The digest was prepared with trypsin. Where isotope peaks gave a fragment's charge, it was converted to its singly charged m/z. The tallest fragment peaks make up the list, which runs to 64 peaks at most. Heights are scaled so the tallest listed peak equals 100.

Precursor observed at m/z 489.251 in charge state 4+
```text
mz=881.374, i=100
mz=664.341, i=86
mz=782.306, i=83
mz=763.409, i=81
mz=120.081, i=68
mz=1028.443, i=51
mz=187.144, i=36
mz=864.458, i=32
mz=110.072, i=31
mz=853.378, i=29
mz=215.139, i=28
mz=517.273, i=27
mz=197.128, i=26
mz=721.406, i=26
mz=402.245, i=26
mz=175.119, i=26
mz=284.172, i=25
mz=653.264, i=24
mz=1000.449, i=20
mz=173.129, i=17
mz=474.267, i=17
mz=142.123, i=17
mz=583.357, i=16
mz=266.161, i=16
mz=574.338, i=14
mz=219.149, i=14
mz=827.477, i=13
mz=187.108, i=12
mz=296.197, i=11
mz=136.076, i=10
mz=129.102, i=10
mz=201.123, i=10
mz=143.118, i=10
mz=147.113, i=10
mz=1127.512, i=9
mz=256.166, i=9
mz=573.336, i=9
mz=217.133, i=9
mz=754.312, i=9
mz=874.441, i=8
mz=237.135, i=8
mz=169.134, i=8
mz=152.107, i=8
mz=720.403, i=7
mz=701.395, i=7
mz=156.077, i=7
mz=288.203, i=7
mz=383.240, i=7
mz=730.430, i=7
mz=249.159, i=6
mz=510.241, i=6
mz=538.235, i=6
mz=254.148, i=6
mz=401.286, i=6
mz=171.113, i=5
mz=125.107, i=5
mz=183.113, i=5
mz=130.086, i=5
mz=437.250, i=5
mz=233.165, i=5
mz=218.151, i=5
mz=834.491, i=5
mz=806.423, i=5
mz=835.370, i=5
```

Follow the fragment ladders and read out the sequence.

The 4+ precursor ion, m/z 489.251, has neutral mass 1952.975 Da.

y ladder from the C-terminus, baseline water + proton = 19.018:
y1 147.113: +128.095 = K
y2 284.172: +137.059 = H
y3 383.240: +99.068 = V
y5 583.357: +200.117 = a mass that would fit L/I + S, or T + V
y6 730.430: +147.073 = F
y7 827.477: +97.047 = P
Last y ion to MH+: 1126.51 = a gap of unknown composition

The b ions, taken from the N-terminus, build up from a proton (1.007):
b(n) 538.235: +537.228 = a gap of unknown composition
b(n) 653.264: +115.029 = D
b(n) 782.306: +129.042 = E
b(n) 881.374: +99.068 = V
b(n) 1028.443: +147.069 = F
b(n) 1127.512: +99.069 = V

Putting the steps together: (537.228 Da)DEVFVPF(200.117 Da)VHK. This is not a full sequence.

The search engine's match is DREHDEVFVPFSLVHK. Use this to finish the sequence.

Gap 537.228 -> DREH (537.230)
Gap 200.117 -> SL (200.116)
Peptide mass: 1952.974 Da (calculated).

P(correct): 99%
Fragment matches: 110.072: H immonium; 120.081: F immonium; 129.102: y1-H2O; 130.086: y1-NH3; 147.113: y1; 266.161: y2-H2O; 284.172: y2; 383.240: y3; 437.250: internal SLVH; 510.241: a4; 538.235: b4; 583.357: y5; 653.264: b5; 730.430: y6; 754.312: a6; 782.306: b6; 827.477: y7; 853.378: a7; 881.374: b7; 1000.449: a8; 1028.443: b8; 1127.512: b9